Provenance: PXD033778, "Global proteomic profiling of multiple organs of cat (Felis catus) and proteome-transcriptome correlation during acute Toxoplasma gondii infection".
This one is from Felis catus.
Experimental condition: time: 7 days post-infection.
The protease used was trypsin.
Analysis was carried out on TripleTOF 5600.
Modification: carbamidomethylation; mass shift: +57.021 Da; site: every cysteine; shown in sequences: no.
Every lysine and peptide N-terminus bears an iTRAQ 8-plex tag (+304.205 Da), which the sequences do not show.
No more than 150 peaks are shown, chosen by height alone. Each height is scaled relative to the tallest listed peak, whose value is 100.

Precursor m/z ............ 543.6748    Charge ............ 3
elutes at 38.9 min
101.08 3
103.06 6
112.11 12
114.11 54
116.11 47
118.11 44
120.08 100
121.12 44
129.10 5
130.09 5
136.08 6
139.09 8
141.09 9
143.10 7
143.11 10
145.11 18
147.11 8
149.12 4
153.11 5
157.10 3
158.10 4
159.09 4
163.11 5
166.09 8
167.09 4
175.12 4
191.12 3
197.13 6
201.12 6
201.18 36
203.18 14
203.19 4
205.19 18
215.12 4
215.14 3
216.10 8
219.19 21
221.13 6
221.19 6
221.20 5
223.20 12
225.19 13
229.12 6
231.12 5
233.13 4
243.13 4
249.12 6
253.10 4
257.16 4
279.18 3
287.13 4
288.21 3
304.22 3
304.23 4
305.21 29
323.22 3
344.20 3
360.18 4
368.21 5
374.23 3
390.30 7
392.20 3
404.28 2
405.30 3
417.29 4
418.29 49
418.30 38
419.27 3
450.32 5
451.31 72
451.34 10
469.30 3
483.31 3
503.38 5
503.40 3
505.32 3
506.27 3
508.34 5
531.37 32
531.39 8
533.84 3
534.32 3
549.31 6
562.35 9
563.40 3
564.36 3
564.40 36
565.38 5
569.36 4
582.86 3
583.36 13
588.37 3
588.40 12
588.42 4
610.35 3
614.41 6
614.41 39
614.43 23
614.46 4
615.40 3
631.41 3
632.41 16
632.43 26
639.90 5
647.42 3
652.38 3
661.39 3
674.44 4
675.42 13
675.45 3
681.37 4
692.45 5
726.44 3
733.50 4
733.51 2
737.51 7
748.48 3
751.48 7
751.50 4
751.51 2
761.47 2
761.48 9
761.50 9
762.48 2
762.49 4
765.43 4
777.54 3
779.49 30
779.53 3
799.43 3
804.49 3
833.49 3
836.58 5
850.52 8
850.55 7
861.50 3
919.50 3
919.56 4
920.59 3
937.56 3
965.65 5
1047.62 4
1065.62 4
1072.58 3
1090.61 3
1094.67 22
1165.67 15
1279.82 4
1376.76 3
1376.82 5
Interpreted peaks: 451.31 -> y(1), 114.11 -> tag reporter, 116.11 -> tag reporter, 121.12 -> tag reporter, 118.11 -> tag reporter, 614.41 -> b(3)-H2O, 418.30 -> b(1), 564.40 -> y(2), 531.37 -> b(2), 779.49 -> b(4), 305.21 -> tag ion, 632.43 -> b(3), 675.42 -> y(3)-NH3, 761.48 -> b(4)-H2O, 850.52 -> y(5), 390.30 -> a(1), 692.45 -> y(3), 503.38 -> a(2), 751.50 -> a(4), 1065.62 -> b(7), 919.56 -> b(6)-H2O, 1047.62 -> b(7)-H2O, 762.49 -> b(4)-H2O isotope, 287.13 -> int ASQ, 937.56 -> b(6), 833.49 -> y(5)-NH3, 762.48 -> b(4)-H2O isotope
Rank 1: LLTFASQLK
ID confidence: very high
Elemental formula: C62[13C]14H129N17[15N]2O19
Mass error: -5.9 ppm
Intensity explained: 40%
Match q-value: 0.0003
Precursor neutral mass: 1628.003 Da
Residues the ladder does not order: A5-S6